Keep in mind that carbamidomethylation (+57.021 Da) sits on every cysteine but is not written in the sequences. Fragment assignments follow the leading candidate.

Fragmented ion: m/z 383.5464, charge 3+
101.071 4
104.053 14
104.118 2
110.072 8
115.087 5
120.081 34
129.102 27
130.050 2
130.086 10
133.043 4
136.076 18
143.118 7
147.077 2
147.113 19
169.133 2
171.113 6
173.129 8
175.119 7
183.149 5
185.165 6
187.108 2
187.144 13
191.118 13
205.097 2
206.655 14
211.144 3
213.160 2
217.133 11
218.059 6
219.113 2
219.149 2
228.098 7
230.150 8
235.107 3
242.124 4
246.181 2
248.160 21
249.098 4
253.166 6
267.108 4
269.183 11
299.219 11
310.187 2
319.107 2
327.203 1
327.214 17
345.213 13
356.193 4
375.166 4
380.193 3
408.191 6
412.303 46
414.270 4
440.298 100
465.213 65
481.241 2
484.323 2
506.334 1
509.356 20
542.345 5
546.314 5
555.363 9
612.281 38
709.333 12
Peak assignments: y1 +K = 147.113, y2 +T = 248.160, y3 +C = 408.191, y4 +G = 465.213, y5 +F = 612.281, y6 +P = 709.333, b3 +LRG = 327.214, b4 +L = 440.298, y1-18 = 129.102, y1-17 = 130.086, y2-18 = 230.150, b2-17 = 253.166, b3-17 = 310.187, a3 = 299.219, a4 = 412.303, int(GL-28) = 143.118, int(GL) = 171.113, int(LP-28) = 183.149, int(FG) = 205.097, int(LP) = 211.144, int(GC) = 218.059, int(GCT) = 319.107, imm(F) = 120.081, imm(C(cam)) = 133.043
Ranked matches: {"LRGLPFGCTK": "99%"}
Monoisotopic mass: 1147.6172 Da | Precursor mass error: +0.1 ppm | Intensity explained: 65% | Bonds covered: 7 of 9 | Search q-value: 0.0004 | Protein: Heterogeneous nuclear ribonucleoprotein F (Hnrnpf, Q9Z2X1) | Species: Mus musculus | Neutral mass: 1147.617 Da | Residues whose order the peaks leave open: L1-G3

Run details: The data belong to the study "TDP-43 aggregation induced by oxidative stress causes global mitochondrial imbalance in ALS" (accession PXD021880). The sample originates from Mus musculus. The digesting enzyme was trypsin. Measured on Q Exactive HF. Fragment m/z values are singly charged equivalents where a charge could be assigned, and as recorded otherwise.